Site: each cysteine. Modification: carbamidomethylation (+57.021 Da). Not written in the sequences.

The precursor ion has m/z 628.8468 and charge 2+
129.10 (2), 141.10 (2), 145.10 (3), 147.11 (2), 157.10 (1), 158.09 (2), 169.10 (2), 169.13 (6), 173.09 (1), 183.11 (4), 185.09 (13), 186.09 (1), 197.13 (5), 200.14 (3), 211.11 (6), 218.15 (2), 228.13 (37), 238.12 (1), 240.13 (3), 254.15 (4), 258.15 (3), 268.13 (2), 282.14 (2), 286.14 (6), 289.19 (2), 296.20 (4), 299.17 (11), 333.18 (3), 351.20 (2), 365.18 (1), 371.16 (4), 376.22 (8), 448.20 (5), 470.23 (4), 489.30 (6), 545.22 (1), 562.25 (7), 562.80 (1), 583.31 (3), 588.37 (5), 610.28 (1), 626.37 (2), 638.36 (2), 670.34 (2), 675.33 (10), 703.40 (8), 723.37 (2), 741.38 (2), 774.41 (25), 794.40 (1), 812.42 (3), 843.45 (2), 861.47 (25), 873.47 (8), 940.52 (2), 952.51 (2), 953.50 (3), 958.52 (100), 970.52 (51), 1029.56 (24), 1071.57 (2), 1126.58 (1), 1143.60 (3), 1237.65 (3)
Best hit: LNAPSADVISAAK
Confidence: firm, 99%
Monoisotopic mass: 1255.6772 Da | Mass error: +1.5 ppm | Explained intensity: 62% | Cleavages seen: 11 of 12 | Protein match: ATP-binding cassette sub-family B member 6 (LOC113499081, A0A7E5W4Q1) | Organism: Trichoplusia ni | Order not shown by the fragments: S5-A6
Fragment matches:
- 129.10: y1-H2O
- 141.10: internal AP-CO
- 147.11: y1
- 157.10: internal PS-CO
- 158.09: internal NA-CO
- 169.10: internal AP
- 185.09: internal PS
- 186.09: internal NA
- 200.14: a2
- 211.11: b2-NH3
- 218.15: y2
- 228.13: b2
- 282.14: b3-NH3
- 286.14: internal ADV
- 289.19: y3
- 299.17: b3
- 371.16: internal PSAD
- 376.22: y4
- 470.23: internal PSADV
- 489.30: y5
- 583.31: internal PSADVI
- 588.37: y6
- 703.40: y7
- 861.47: y9
- 940.52: y10-H2O
- 958.52: y10
- 1029.56: y11
- 1126.58: y12-NH3
- 1143.60: y12

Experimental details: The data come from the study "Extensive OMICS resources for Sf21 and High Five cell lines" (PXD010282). Species listed for the study: Spodoptera frugiperda and Trichoplusia ni. Conditions of this sample: strain: High Five; material: cells; extract: tryptic peptides, high pH reversed-phase prefractionated; method: MaxQuant Andromeda peak list, HCD FTMS. Peptides were produced with trypsin as the protease. The peak lists were processed by MaxQuant, which moves fragments of known charge to their 1+ m/z.